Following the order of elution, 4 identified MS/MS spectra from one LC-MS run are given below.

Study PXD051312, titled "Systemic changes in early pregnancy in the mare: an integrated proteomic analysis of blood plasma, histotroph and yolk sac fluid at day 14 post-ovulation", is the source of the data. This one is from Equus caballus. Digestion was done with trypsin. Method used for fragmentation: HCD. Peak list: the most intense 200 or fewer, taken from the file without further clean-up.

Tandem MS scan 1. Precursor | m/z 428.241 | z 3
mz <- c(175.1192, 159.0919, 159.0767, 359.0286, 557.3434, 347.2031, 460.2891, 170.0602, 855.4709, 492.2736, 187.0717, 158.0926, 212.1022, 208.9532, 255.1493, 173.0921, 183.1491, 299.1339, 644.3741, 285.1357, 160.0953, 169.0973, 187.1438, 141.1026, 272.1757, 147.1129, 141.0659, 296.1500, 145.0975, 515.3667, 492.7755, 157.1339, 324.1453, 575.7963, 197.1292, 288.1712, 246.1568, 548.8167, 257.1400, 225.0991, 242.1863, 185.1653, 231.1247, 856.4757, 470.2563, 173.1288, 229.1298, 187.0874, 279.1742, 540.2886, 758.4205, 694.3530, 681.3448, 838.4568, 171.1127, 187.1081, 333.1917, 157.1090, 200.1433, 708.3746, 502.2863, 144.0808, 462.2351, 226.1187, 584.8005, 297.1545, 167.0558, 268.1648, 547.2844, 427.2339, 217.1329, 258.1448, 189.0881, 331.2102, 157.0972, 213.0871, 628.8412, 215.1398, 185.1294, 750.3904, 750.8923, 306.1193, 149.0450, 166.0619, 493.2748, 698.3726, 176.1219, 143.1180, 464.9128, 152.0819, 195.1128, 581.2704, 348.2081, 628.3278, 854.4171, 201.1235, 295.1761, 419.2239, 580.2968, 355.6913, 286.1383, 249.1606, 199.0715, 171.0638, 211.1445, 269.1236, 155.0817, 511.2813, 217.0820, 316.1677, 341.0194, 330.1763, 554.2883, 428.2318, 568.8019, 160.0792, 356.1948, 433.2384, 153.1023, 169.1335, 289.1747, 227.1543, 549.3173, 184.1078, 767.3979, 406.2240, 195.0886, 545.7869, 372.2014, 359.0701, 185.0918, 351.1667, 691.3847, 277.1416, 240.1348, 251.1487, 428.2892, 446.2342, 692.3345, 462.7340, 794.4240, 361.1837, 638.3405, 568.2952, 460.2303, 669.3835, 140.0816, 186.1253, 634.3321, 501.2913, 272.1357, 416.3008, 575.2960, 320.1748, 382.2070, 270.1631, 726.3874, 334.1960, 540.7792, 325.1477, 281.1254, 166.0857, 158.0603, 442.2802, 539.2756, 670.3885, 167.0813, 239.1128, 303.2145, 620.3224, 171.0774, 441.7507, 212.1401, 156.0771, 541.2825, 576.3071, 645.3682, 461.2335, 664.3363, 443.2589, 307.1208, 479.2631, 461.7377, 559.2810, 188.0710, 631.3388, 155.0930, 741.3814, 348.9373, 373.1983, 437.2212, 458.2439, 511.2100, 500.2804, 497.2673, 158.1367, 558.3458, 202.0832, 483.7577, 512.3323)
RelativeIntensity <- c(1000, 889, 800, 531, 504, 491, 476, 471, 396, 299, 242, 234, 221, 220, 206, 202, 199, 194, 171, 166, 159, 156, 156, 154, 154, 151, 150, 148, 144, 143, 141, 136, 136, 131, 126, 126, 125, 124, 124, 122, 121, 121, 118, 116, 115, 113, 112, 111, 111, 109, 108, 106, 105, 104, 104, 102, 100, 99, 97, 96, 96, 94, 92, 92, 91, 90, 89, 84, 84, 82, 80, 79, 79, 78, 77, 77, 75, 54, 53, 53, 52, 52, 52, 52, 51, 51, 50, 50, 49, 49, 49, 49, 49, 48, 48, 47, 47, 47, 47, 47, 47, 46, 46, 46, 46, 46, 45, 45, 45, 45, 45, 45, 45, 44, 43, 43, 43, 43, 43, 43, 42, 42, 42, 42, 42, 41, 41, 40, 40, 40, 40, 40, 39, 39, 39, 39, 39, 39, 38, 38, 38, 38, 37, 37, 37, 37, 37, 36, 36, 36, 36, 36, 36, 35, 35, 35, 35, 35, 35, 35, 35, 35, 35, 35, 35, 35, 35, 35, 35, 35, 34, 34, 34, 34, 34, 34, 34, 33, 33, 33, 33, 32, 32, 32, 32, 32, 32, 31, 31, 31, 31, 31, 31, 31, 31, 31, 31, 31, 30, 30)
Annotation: 175.1192 [y1], 159.0767 [a2], 557.3434 [y5], 347.2031 [y3], 460.2891 [y4], 855.4709 [y8], 187.0717 [b2], 158.0926 [y1-NH3], 299.1339 [int. PNS], 644.3741 [y6], 246.1568 [y2], 856.4757 [y8 isotope], 229.1298 [y2-NH3], 279.1742 [y5++], 758.4205 [y7], 157.1090 [y1-H2O], 708.3746 [b7-H2O], 427.2339 [int. KPNS], 176.1219 [y1 isotope], 348.2081 [y3 isotope], 330.1763 [y3-NH3], 160.0792 [a2 isotope], 320.1748 [b6++], 281.1254 [int. PNS-H2O], 442.2802 [y4-H2O], 443.2589 [y4-NH3], 558.3458 [y5 isotope]
Ranking: {"DALKPNSPLTAR": 0.99}

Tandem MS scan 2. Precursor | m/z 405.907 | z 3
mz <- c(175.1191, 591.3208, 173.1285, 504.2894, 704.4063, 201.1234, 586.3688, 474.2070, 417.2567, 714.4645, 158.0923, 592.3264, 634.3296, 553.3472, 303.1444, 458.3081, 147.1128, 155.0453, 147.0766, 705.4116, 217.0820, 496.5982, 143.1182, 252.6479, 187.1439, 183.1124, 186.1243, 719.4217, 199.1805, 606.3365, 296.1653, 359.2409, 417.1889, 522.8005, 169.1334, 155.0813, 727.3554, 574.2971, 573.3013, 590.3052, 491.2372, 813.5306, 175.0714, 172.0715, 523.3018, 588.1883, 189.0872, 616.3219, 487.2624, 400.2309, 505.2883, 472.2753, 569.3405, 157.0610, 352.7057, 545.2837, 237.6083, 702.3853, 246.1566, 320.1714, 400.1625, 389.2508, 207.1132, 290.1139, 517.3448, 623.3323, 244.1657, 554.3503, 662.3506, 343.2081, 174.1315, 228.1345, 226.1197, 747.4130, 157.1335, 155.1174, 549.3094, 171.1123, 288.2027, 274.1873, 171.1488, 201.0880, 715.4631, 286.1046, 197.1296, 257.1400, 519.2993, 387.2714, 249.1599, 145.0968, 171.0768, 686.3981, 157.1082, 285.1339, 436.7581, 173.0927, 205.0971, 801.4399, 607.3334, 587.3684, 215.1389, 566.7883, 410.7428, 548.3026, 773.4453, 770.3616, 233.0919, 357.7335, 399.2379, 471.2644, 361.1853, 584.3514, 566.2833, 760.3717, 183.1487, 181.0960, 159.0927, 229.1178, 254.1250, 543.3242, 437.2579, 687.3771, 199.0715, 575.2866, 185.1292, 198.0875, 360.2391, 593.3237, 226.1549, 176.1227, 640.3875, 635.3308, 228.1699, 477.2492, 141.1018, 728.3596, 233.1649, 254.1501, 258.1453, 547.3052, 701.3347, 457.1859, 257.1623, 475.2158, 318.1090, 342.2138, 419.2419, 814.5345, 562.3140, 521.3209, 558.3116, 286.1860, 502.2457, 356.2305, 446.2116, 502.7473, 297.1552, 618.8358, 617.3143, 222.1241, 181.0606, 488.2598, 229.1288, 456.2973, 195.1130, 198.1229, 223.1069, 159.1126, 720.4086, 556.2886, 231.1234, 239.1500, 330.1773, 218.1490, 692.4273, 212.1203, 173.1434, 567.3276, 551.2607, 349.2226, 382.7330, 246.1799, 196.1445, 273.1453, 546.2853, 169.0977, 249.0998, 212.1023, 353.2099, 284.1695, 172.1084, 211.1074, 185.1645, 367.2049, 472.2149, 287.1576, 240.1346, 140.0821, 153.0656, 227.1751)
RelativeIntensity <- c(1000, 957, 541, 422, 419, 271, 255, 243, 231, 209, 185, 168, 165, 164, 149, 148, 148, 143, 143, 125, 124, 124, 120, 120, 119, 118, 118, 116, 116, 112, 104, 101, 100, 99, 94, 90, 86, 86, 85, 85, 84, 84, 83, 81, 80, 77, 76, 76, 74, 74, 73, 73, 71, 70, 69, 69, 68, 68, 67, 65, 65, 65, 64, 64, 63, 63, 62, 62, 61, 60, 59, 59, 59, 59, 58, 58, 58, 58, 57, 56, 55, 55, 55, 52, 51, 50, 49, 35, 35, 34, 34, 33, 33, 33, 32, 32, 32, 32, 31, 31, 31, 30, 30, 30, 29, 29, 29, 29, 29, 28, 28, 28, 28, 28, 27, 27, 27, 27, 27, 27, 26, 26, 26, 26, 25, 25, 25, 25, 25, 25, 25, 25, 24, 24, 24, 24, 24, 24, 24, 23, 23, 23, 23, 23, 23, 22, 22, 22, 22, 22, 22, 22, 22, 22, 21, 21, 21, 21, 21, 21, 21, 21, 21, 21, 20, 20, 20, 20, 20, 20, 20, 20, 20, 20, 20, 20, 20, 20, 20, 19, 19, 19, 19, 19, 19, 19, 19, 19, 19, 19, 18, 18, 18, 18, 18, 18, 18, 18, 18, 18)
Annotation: 175.1191 [y1], 586.3688 [y5], 714.4645 [y6], 158.0923 [y1-NH3], 458.3081 [y4], 147.0766 [a2], 359.2409 [y3], 813.5306 [y7], 175.0714 [b2], 400.2309 [prec-NH3+++], 569.3405 [y5-NH3], 157.0610 [b2-H2O], 246.1566 [y2], 715.4631 [y6 isotope], 286.1046 [b3-H2O], 157.1082 [y1-H2O], 587.3684 [y5 isotope], 357.7335 [y6++], 176.1227 [y1 isotope], 342.2138 [y3-NH3], 814.5345 [y7 isotope], 521.3209 [y9++], 356.2305 [int. VKQ], 229.1288 [y2-NH3], 349.2226 [y6-NH3++]
Ranking: {"SSEVVKQVLAR": 0.99}

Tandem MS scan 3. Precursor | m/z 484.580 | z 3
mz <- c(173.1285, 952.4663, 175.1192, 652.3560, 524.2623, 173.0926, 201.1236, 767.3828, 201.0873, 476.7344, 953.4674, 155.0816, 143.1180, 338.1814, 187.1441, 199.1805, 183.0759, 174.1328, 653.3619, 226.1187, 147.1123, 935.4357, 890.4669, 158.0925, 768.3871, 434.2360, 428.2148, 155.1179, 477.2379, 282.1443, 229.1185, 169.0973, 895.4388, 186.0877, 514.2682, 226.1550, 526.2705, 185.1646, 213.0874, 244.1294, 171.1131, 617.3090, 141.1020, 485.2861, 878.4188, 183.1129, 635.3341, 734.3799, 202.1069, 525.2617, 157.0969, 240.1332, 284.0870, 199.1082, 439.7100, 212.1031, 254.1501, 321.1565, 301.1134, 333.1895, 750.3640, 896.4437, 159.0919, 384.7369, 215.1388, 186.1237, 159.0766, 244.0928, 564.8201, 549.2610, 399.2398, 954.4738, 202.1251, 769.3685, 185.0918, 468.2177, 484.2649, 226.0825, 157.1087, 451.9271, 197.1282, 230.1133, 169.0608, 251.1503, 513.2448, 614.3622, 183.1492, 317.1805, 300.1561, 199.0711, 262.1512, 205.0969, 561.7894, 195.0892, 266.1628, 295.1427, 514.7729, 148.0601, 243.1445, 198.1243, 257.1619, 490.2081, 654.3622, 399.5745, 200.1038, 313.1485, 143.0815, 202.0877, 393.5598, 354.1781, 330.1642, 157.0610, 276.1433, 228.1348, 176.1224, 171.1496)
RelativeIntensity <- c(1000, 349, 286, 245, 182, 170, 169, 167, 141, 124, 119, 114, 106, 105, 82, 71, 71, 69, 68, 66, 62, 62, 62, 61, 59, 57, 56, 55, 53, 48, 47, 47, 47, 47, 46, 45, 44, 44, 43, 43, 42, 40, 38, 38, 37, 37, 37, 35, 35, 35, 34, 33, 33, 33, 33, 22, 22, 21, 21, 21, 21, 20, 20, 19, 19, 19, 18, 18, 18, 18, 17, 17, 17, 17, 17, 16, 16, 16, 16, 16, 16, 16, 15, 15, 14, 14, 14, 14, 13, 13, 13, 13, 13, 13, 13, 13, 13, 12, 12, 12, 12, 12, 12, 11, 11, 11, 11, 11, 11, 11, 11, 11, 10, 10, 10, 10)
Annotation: 173.1285 [a2], 952.4663 [y7], 175.1192 [y1], 652.3560 [y4], 524.2623 [y3], 173.0926 [int. EA-CO], 201.1236 [b2], 767.3828 [y5], 201.0873 [int. EA], 476.7344 [y7++], 953.4674 [y7 isotope], 143.1180 [int. AV-CO], 338.1814 [y2], 183.0759 [int. EA-H2O], 174.1328 [a2 isotope], 653.3619 [y4 isotope], 935.4357 [y7-NH3], 158.0925 [y1-NH3], 768.3871 [y5 isotope], 477.2379 [y7++ isotope], 282.1443 [int. VEA-H2O], 229.1185 [int. VE], 895.4388 [y6], 186.0877 [int. GQ], 526.2705 [y8++], 244.1294 [int. DK], 171.1131 [int. AV], 617.3090 [y10-H2O++], 878.4188 [y6-NH3], 183.1129 [b2-H2O], 635.3341 [y4-NH3], 525.2617 [y3 isotope], 157.0969 [int. VG], 439.7100 [y6-NH3++], 321.1565 [y2-NH3], 301.1134 [int. GQD], 750.3640 [y5-NH3], 896.4437 [y6 isotope], 159.0919 [Imm-W], 244.0928 [int. QD], 549.2610 [b10-NH3++], 954.4738 [y7 2nd isotope], 202.1251 [b2 isotope], 468.2177 [y7-NH3++], 157.1087 [y1-H2O], 300.1561 [int. VEA], 561.7894 [y9++], 654.3622 [y4 2nd isotope], 330.1642 [b3], 228.1348 [int. AVG], 176.1224 [y1 isotope]
Ranking: {"TVEAVGQDKWYR": 0.99}

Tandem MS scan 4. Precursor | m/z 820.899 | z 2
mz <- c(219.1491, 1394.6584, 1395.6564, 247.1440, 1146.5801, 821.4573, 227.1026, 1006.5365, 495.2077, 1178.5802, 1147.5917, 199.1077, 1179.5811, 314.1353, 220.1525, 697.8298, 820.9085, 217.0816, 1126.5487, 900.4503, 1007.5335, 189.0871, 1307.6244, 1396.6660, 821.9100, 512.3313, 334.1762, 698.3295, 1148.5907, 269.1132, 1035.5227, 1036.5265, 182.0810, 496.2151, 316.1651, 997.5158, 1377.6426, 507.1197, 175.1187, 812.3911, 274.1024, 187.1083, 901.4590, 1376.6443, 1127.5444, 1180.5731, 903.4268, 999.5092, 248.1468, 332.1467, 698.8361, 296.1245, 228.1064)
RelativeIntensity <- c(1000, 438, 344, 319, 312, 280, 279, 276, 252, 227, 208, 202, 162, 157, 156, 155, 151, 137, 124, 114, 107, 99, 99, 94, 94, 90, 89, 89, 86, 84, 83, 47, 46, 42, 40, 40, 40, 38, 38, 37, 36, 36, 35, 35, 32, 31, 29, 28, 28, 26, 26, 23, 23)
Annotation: 219.1491 [a2], 1394.6584 [y13], 1395.6564 [y13 isotope], 247.1440 [b2], 1146.5801 [b11], 227.1026 [int. PE], 1006.5365 [y9], 495.2077 [y4], 1178.5802 [y11], 1147.5917 [b11 isotope], 199.1077 [int. PE-CO], 1179.5811 [y11 isotope], 314.1353 [int. PES], 220.1525 [a2 isotope], 697.8298 [y13++], 217.0816 [int. SE], 1007.5335 [y9 isotope], 189.0871 [int. SE-CO], 1307.6244 [y12], 1396.6660 [y13 2nd isotope], 334.1762 [b3], 698.3295 [y13++ isotope], 1148.5907 [b11 2nd isotope], 269.1132 [y2], 182.0810 [y1], 496.2151 [y4 isotope], 316.1651 [b3-H2O], 1377.6426 [y13-H2O isotope], 812.3911 [prec-NH3++], 274.1024 [int. SEG], 187.1083 [int. VS], 1376.6443 [y13-H2O], 248.1468 [b2 isotope], 698.8361 [y13++ 2nd isotope], 296.1245 [int. PES-H2O], 228.1064 [int. PE isotope]
Ranking: {"FVSEGDGGRLKPESY": 0.99}